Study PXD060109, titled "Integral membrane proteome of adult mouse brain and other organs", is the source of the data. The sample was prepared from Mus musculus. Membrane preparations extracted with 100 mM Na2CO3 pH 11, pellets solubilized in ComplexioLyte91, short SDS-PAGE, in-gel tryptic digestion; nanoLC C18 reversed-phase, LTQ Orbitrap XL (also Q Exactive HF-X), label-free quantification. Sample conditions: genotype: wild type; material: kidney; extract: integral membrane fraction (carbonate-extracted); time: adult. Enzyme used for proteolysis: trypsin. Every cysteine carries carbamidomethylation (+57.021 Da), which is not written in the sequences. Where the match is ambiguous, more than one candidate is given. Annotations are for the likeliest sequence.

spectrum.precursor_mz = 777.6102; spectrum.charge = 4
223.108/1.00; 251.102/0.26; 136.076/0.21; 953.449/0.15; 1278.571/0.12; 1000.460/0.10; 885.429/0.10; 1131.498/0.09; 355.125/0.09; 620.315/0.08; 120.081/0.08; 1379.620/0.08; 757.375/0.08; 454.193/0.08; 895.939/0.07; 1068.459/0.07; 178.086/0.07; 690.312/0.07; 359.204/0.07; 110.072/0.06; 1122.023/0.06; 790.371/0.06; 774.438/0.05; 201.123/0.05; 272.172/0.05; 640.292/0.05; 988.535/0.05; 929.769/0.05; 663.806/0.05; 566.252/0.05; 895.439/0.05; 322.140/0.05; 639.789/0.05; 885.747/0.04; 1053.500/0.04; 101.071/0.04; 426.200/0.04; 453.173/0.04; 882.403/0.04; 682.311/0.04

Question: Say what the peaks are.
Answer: y2 +PR at 272.172; y3 +S at 359.204; y5 +NF at 620.315; y6 +H at 757.375; y7 +Q at 885.429; y8 +D at 1000.460; y9 +M at 1131.498; y9++ at 566.252; y10 +F at 1278.571; y10++ at 639.789; y11 +T at 1379.620; y11++ at 690.312; y13++ +SL at 790.371; y15++ +PL at 895.439; b2 +SY at 251.102; b3 +A at 322.140; a2 at 223.108; int LS at 201.123; int HAED at 453.173; Q immonium at 101.071; H immonium at 110.072; F immonium at 120.081; Y immonium at 136.076; y10++ M+1 at 640.292; y15++ M+1 at 895.939

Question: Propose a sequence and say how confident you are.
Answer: SYADQSTLHAEDPLSLTFMDQHNFSPR (0.99)

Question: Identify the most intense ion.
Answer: It is a2 at m/z 223.108: the first 2 residues (SY), charge 1+, minus CO.

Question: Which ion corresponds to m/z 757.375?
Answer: At m/z 757.375: y6, corresponding to the last 6 residues (HNFSPR), charge 1+.